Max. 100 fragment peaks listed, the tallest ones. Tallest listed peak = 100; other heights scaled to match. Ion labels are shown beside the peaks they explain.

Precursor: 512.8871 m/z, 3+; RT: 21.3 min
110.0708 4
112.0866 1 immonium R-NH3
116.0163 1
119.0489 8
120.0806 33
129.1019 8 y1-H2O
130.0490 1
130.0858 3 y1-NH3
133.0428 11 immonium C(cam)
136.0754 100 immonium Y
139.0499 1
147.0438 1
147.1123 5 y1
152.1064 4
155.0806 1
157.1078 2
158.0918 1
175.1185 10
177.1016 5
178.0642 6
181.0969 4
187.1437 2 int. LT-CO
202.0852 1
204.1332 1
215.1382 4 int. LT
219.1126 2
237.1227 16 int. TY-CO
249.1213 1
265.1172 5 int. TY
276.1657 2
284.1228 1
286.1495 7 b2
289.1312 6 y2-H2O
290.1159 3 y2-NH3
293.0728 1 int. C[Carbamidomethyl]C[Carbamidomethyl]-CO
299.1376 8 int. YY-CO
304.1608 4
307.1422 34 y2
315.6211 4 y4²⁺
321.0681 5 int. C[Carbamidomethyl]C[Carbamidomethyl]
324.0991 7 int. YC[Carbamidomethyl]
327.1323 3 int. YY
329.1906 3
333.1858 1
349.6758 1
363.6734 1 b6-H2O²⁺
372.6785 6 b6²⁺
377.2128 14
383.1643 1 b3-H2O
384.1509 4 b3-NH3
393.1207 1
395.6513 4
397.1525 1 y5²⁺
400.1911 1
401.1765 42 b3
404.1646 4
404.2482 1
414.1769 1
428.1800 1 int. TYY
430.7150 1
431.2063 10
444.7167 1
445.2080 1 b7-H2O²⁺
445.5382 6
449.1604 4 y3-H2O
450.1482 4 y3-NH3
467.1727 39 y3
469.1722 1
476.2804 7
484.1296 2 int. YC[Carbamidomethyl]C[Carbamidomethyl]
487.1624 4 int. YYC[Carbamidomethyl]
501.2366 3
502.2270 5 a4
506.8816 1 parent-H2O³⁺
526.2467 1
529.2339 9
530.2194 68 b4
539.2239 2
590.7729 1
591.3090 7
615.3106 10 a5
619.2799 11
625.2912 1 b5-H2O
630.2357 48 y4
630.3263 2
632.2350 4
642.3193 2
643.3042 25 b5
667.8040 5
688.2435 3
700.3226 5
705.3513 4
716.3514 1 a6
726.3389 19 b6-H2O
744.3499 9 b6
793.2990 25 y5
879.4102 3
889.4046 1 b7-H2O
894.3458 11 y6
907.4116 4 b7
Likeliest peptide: REN[Deamidated]ELTYYC[Carbamidomethyl]C[Carbamidomethyl]K
Probability: 99%
Modified residues: deamidation on N3, carbamidomethylation on C9 and carbamidomethylation on C10
Precursor mass error: +0.7 ppm
Backbone bonds with an ion: 9 of 10
Protein: CD59 glycoprotein (CD59, P13987)
Position in protein: 80-90
Taxon: Homo sapiens

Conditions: The sample was prepared from Homo sapiens. Sample details: material: urine; clinical group: healthy; extract: protein fraction (ultrafiltration retentate, digested); fraction: fraction 6; method: LC-MS/MS, Q Exactive. MS2 fragmentation method: HCD.